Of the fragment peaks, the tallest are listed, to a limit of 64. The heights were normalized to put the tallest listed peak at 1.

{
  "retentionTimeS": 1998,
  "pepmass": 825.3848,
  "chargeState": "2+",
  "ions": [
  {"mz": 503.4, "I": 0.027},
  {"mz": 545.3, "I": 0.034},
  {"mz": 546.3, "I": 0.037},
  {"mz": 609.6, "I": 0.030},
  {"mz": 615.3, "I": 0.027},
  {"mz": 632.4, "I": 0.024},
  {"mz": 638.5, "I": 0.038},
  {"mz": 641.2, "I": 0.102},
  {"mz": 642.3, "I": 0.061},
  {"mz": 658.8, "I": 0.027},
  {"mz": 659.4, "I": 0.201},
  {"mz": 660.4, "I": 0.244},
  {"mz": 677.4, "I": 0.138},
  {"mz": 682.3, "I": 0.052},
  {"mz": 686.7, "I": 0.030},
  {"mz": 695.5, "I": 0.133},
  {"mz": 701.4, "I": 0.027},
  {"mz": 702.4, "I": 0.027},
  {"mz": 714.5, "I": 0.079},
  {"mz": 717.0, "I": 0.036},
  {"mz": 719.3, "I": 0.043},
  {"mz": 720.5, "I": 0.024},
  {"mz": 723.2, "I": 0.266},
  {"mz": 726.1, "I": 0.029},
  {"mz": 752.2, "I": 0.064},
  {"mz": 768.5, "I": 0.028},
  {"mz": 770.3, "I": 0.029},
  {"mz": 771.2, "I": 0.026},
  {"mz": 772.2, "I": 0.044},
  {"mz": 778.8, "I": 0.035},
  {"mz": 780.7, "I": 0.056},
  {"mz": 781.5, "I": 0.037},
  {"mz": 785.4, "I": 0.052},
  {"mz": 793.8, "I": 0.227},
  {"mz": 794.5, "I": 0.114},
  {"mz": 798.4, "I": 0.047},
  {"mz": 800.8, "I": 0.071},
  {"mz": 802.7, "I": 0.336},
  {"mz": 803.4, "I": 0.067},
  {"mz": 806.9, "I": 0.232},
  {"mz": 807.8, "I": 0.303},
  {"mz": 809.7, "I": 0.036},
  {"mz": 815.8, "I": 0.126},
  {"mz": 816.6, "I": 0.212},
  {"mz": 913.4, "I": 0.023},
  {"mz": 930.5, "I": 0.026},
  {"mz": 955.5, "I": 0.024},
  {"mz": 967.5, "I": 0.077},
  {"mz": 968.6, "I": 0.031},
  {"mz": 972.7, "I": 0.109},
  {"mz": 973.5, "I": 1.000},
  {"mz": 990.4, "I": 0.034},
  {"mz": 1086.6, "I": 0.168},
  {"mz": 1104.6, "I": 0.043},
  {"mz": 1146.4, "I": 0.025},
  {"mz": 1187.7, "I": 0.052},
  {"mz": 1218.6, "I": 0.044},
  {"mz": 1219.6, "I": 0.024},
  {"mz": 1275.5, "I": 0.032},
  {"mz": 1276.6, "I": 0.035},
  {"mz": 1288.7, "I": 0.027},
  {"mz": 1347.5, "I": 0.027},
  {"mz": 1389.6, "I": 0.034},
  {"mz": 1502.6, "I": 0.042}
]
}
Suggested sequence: C(cam)SNTTLPSEPLDTSK (90%)
Monoisotopic mass: 1648.7614 Da | Mass error: -3.9 ppm | Share of listed intensity explained: 37% | Backbone bonds with an ion: 5 of 14 | Protein match: D-arabinono-1,4-lactone oxidase (ALO1, P54783) | Organism: Saccharomyces cerevisiae
Marked peaks: 973.5 [y9] | 660.4 [y6] | 816.6 [parent-H2O^2+] | 659.4 [b6-H2O] | 1086.6 [y10] | 677.4 [b6] | 1187.7 [y11] | 545.3 [y5-H2O] | 990.4 [b9] | 1288.7 [y12] | 955.5 [y9-H2O]

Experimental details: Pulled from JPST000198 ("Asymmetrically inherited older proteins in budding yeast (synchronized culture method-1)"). The sample is from Saccharomyces cerevisiae. The sample: material: mother cells; treatment: alpha-factor synchronization; time: one cell cycle after G1 release; fraction: fraction 4. For digestion, trypsin was used. Data were collected on LTQ Orbitrap. Fragments were measured at unit resolution, so match them within 0.5 m/z.